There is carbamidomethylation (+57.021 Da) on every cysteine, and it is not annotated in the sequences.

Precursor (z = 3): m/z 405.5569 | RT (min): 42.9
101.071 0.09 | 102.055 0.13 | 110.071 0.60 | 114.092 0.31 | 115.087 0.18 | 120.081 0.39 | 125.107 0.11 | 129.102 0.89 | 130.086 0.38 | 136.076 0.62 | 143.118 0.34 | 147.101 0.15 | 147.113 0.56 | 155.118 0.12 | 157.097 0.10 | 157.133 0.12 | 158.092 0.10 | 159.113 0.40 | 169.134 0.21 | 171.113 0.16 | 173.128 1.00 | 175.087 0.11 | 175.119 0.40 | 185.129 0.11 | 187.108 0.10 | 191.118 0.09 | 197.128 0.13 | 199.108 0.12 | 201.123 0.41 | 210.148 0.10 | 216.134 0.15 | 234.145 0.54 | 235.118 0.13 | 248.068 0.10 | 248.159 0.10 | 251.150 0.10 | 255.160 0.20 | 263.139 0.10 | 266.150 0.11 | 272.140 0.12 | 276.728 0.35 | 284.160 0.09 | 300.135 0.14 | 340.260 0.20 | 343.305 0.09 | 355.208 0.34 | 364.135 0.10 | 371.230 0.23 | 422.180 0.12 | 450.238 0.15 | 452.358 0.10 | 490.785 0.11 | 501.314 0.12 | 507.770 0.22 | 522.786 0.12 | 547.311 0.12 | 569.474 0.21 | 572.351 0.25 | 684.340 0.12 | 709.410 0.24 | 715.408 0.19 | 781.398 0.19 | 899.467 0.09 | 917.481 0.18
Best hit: LSPW[Oxidation]IRPDSK
Reliability: 90%
Runners-up: nothing close
Elemental formula: C55H87N15O16 | Cleavages seen: 6 of 9 | Protein match: Protein arginine N-methyltransferase 5 (PRMT5, O14744) | Organism: Homo sapiens | Neutral mass: 1213.649 Da | Order taken from the database: L1-S2, I5-P7
Marked peaks: {"147.113": "y1", "234.145": "y2", "175.087": "y3²⁺", "715.408": "y6", "917.481": "y7", "507.770": "y8²⁺", "201.123": "b2", "129.102": "y1-H2O", "130.086": "y1-NH3", "216.134": "y2-H2O", "899.467": "y7-H2O", "450.238": "y7-H2O²⁺", "173.128": "a2", "781.398": "internal PW[Oxidation]IRPD"}

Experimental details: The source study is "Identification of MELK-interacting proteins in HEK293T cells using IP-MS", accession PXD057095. The origin of the sample is Homo sapiens. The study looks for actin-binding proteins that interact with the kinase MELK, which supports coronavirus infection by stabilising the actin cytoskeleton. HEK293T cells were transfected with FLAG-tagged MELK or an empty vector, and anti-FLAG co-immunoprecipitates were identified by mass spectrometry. Experimental condition: strain: HEK293T; material: cell lysate; extract: anti-FLAG immunoprecipitate, 3×FLAG peptide eluate; time: 48 h after transfection. Protein cleavage by trypsin. Fragmentation: HCD; instrument: Q Exactive HF.